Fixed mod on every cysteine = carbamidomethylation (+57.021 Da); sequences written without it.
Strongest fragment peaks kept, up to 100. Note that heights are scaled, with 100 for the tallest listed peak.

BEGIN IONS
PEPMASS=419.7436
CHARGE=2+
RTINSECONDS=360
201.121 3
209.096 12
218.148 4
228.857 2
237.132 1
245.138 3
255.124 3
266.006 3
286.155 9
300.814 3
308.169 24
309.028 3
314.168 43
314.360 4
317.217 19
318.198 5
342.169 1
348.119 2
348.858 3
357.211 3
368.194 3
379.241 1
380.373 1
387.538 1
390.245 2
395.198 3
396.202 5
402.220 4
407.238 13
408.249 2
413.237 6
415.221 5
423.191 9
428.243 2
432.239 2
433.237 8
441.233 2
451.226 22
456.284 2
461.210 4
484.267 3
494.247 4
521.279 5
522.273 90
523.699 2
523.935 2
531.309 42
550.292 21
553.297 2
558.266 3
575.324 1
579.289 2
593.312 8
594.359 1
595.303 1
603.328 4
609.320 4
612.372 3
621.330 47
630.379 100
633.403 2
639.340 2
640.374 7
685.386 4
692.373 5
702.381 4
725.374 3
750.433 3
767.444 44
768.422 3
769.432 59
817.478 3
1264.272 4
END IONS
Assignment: AHVVDVAK - strong, 90%
Formula: C37H63N11O11
Theoretical neutral mass: 837.4709 Da
Error: +2.1 ppm
Precursor neutral mass: 837.473 Da
Peptide ends: one end was not made by the enzyme
Ion assignments:
y2 218.15
y3 317.22
y4 432.24
y5 531.31
y6 630.38
y7 767.44
b3 308.17
b4 407.24
b5 522.27
b6 621.33
b7 692.37
y2-NH3 201.12
y4-NH3 415.22
y6-H2O 612.37
b6-H2O 603.33
a4 379.24
HV internal 237.13
VVD internal 314.17
VVDV internal 413.24
HVVD internal 451.23

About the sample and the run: Digestion protease: trypsin. MS/MS acquired on timsTOF Pro.